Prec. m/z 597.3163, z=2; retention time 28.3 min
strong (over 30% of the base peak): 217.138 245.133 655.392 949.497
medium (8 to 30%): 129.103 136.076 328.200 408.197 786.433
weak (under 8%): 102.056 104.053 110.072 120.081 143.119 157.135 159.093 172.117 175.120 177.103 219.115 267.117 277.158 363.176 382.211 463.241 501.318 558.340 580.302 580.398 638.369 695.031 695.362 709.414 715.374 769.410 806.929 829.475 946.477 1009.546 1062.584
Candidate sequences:
#1 MLYMPGGGLVR (0.99)
Elemental formula: C53H88N14O13S2; Precursor error: +7.0 ppm; Matched intensity: 83%; Cleavages seen: 7 of 10; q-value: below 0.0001; Precursor neutral mass: 1192.618 Da; Residues the ladder does not order: G7-V10
Ion assignments: 175.120 y(1) +R | 501.318 y(5) | 558.340 y(6) +G | 655.392 y(7) +P | 328.200 y(7) 2+ | 786.433 y(8) +M | 949.497 y(9) +Y | 1062.584 y(10) +L | 245.133 b(2) +ML | 408.197 b(3) +Y | 638.369 y(7)-NH3 | 769.410 y(8)-NH3 | 217.138 a(2) | 277.158 internal LY | 382.211 internal PGGGL | 104.053 immonium M | 136.076 immonium Y

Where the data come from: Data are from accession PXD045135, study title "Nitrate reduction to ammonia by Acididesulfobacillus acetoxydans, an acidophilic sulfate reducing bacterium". Sample species: Acididesulfobacillus acetoxydans. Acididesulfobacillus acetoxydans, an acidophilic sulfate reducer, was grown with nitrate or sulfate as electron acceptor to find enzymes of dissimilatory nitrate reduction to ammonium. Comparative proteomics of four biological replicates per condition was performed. Digestion protease: trypsin. The measurements used Orbitrap Exploris 480 as the mass spectrometer and HCD for fragmentation.